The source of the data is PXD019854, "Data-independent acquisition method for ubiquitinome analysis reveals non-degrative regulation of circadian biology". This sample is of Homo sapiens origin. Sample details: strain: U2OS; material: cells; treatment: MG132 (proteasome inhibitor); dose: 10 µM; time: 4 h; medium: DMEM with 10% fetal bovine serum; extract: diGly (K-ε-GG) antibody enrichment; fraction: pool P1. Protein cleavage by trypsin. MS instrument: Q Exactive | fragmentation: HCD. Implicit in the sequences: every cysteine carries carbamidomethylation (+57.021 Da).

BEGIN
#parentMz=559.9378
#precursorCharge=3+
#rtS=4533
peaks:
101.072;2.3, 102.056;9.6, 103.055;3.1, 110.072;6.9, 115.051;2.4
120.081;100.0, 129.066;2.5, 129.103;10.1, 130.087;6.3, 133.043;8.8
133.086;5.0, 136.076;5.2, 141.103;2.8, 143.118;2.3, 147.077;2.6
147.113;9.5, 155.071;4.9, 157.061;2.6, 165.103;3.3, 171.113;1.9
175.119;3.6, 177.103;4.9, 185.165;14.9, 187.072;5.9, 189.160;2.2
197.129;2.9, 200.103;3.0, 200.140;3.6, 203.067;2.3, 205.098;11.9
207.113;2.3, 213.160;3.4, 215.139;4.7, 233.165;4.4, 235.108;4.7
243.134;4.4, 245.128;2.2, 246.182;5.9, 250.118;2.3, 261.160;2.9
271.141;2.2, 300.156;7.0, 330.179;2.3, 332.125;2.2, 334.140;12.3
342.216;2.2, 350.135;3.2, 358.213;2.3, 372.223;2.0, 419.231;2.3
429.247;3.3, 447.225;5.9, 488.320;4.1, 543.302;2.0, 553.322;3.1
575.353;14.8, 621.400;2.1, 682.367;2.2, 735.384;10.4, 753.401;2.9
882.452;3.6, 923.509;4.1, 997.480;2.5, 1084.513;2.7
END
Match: FGELFSDFCSK[GG]VK (confident)
Modifications: a diglycine remnant of ubiquitin on K11; Theoretical neutral mass: 1676.7868 Da; Mass error: +2.8 ppm; Backbone bonds with an ion: 11 of 12; Protein: Mediator of RNA polymerase II transcription subunit 12 (MED12, Q93074); Species: Homo sapiens; Order taken from the database: F1-G2
Ions assigned: 102.056 Imm-E, 120.081 Imm-F, 129.103 y1-H2O, 130.087 y1-NH3, 133.043 Imm-C(cam), 147.113 y1, 177.103 a2, 187.072 int GE, 203.067 int SD, 205.098 b2, 207.113 int FS-CO, 215.139 int EL-CO, 233.165 int LF-CO, 235.108 int FS, 243.134 int EL, 246.182 y2, 261.160 int LF, 300.156 int GEL, 330.179 int SK[GG], 332.125 int FSD-H2O, 334.140 b3, 342.216 int K[GG]V, 350.135 int FSD, 419.231 a4, 429.247 int SK[GG]V, 447.225 b4, 488.320 y3, 575.353 y4, 735.384 y5, 882.452 y6, 997.480 y7, 1084.513 y8